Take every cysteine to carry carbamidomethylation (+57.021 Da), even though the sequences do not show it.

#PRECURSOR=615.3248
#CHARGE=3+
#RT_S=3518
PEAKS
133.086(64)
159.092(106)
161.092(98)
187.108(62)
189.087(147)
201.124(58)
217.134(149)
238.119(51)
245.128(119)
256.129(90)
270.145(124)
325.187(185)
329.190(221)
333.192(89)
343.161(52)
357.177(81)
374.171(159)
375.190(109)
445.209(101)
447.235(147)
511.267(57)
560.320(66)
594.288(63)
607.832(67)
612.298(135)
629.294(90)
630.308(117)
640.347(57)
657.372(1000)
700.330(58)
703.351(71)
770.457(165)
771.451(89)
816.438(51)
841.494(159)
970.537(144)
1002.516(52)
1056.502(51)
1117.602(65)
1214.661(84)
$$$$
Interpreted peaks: y2 +WK at 333.192; y3 +N at 447.235; y4 +L at 560.320; y5 +P at 657.372; y5++ at 329.190; y6 +L at 770.457; y7 +A at 841.494; y8 +E at 970.537; y9 +F at 1117.602; y10 +P at 1214.661; y10++ at 607.832; b2 +TS at 189.087; b4 +VS at 375.190; b7 +PGT at 630.308; y5-NH3 at 640.347; b3-H2O at 270.145; b4-H2O at 357.177; b7-H2O at 612.298; b11-H2O at 1056.502; a2 at 161.092; int. SV at 187.108; int. PF-CO at 217.134; int. PGT-H2O at 238.119; int. PF at 245.128; int. PGT at 256.129; int. PLN at 325.187; int. SPGT at 343.161; int. PFE at 374.171; int. PFEA at 445.209; int. PLNW at 511.267; int. PGTPFE at 629.294; W immonium at 159.092
Sequence: TSVSPGTPFEALPLNWK
Estimated confidence: confident
Modifications: none; Calculated monoisotopic mass: 1842.9516 Da; Error: +0.5 ppm; Matched intensity: 90%; Bonds covered: 11 of 16; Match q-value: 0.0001; Protein match: Rubredoxin (rub, P73068); Precursor neutral mass: 1842.953 Da

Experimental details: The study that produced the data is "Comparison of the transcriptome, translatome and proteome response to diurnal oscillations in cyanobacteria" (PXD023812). The sample was obtained from Synechocystis sp. PCC 6803 substr. GT-I. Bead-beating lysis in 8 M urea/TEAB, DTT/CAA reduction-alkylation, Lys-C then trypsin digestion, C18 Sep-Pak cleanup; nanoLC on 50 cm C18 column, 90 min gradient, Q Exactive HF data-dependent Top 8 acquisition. Recorded for this sample: strain: PCC 6803 substrain GT-I; material: cells; medium: BG-11; setting: turbidostat photobioreactor, artificial day-night light regime, 7% CO2. The proteins were cleaved with trypsin. Spectra from Q Exactive HF, fragmentation method HCD.